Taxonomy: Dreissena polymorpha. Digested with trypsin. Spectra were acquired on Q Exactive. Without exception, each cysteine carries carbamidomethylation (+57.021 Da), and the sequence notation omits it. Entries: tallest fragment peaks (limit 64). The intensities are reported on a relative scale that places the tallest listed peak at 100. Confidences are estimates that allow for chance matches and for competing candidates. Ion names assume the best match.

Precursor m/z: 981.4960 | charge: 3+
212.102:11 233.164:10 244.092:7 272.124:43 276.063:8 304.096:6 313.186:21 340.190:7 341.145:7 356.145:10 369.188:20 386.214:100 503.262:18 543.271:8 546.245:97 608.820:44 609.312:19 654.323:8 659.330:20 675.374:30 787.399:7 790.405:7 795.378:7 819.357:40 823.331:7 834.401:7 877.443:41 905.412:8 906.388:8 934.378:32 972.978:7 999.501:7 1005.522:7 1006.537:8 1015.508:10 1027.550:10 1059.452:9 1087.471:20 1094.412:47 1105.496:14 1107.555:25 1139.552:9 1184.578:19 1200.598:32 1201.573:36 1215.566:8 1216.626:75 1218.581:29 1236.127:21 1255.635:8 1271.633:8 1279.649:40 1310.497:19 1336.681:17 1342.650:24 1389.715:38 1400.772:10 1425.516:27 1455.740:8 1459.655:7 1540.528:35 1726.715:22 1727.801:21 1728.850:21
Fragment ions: 675.37: y6, 790.41: y7 +D, 877.44: y8 +S, 1005.52: y9 +K, 503.26: y9++, 1216.63: y11 +PN, 608.82: y11++, 1027.55: y19++, 1107.56: y20++ +C, 1200.60: y21++ +W, 1236.13: y22++ +A, 1279.65: y23++ +S, 272.12: b3 +GDV, 543.27: b6 +LSA
Ranking:
* GDVLSAWCGIRPLVSDPNKSDTQSIAR - 90%
Modifications: only the fixed ones | Formula: C125H204N38O42S | Calculated mass: 2941.4716 Da | Precursor error: -1.8 ppm | Matched intensity: 30% | Cleavages seen: 11 of 26 | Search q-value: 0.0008 | Measured neutral mass: 2941.466 Da